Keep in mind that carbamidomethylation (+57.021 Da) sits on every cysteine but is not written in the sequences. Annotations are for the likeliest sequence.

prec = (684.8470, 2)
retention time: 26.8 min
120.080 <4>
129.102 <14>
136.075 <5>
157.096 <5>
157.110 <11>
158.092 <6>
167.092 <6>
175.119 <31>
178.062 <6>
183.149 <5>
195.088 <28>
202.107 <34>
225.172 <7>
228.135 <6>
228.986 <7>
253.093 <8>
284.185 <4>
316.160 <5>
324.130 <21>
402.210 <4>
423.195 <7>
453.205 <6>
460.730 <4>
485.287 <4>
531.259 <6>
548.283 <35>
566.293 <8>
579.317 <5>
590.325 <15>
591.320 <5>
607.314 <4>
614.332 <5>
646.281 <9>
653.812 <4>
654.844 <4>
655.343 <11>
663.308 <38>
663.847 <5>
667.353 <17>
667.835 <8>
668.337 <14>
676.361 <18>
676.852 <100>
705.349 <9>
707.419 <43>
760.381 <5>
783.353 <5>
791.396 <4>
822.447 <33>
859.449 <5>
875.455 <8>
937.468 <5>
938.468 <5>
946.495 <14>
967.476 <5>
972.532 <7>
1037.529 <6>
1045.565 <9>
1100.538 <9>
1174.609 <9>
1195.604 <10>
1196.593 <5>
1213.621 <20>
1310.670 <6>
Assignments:
y1 175.12
y5 590.33
y6 705.35
y8 875.46
y9 946.50
y10 1045.57
y11 1174.61
b2 195.09
b3 324.13
b4 423.20
y1-H2O 157.11
y1-NH3 158.09
a2 167.09
internal-VAG 228.14
Candidate peptides:
1. GHEVAGIDNLSTR (very strong)
Modifications: none; Formula: C56H93N19O21; Theoretical neutral mass: 1367.6793 Da; Mass error: +0.1 ppm; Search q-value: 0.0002; Neutral mass: 1367.679 Da
Looks chimeric with: RLYDDKFVTGR (2+), giving b4 548.28, b5 663.31, y6 707.42, y7 822.45, y8 937.47, b7 938.47, y9 1100.54, b10 1195.60, y10 1213.62

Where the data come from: Recorded for this sample: organism: Metallosphaera javensis; material: whole cells; treatment: none (host monoculture). The protease used was trypsin. Instrument and fragmentation method: Orbitrap Exploris 480, HCD.